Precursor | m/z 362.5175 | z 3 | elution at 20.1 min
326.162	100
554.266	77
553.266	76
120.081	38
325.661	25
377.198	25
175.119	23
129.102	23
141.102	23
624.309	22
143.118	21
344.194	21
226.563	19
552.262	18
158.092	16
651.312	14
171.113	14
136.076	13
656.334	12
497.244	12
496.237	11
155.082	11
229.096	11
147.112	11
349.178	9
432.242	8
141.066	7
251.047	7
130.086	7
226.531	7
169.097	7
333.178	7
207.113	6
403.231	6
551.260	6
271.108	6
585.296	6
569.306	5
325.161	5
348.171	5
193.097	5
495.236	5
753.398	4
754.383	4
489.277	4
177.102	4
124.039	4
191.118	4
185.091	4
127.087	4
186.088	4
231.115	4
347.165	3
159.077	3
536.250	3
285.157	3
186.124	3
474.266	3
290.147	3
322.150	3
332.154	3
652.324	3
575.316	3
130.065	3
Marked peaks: 120.081 [F immonium], 129.102 [y1-H2O], 130.086 [y1-NH3], 147.112 [y1], 158.092 [a2], 186.088 [b2], 285.157 [y5^2], 333.178 [y3], 377.198 [y7^2], 432.242 [y4], 569.306 [y5], 656.334 [y6], 753.398 [y7]
Proposed sequence: NAFPSHVGEK
Certainty: very likely, 95%
Calculated mass: 1084.5302 Da
Bonds covered: 7 of 9
Protein match: ABC transporter ATP-binding protein (CBS1_04825, A0ABX5QRT9)
Location: 258-267
Taxon: Fervidobacterium changbaicum
Observed mass: 1084.531 Da
Order not shown by the fragments: N1-A2, G8-E9

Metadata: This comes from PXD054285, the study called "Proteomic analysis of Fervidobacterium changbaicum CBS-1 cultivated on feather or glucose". Sample source (organism): Fervidobacterium changbaicum. Conditions of this sample: strain: CBS-1; genome: CP026721. Peptides were generated by digestion with trypsin. The instrument used was Orbitrap Exploris 480.